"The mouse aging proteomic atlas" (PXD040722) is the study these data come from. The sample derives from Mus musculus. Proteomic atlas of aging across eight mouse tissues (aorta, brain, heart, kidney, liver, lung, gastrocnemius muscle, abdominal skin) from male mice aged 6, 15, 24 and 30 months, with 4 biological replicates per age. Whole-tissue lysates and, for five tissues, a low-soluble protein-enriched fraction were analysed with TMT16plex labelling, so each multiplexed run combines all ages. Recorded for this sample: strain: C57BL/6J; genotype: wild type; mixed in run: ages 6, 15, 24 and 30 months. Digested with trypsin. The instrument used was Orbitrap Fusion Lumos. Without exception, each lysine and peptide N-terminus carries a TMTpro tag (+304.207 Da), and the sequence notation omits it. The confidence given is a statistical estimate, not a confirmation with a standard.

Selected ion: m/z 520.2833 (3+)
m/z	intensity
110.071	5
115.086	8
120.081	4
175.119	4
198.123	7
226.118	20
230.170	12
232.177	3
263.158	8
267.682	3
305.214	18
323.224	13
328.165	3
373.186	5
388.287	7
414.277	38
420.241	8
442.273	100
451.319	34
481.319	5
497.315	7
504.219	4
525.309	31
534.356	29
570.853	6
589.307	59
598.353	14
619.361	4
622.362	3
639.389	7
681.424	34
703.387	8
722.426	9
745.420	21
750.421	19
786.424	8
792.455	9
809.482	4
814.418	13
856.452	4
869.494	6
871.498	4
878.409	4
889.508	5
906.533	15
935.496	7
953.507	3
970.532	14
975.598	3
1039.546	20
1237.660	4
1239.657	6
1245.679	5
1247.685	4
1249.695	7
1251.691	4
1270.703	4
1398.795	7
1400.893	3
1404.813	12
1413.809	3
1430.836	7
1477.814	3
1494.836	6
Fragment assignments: y1 at 451.319, y2 at 598.353, y3 at 745.420, y5 at 970.532, b1 at 442.273, b2 at 589.307, b4 at 814.418, y2-CH4SO at 534.356, y3-CH4SO at 681.424, y4-CH4SO at 809.482, y4-NH3 at 856.452, y5-CH4SO at 906.533, y5-NH3 at 953.507, b2-CH4SO at 525.309, b3-CH4SO at 622.362, b4-CH4SO at 750.421, a1 at 414.277, a4 at 786.424, internal PQ-CO at 198.123, internal PQ at 226.118, internal PQF at 373.186, imm H at 110.071, imm F at 120.081, tag ion at 305.214
Proposed sequence: HM(ox)PQFM(ox)K
Assignment confidence: very high
Mods: oxidation on M2 and oxidation on M6 | Chemical formula: C57[13C]14H113N13[15N]4O17S2 | Cleavages seen: 5 of 6 | Precursor neutral mass: 1557.828 Da | Stretches of unproven order: P3-Q4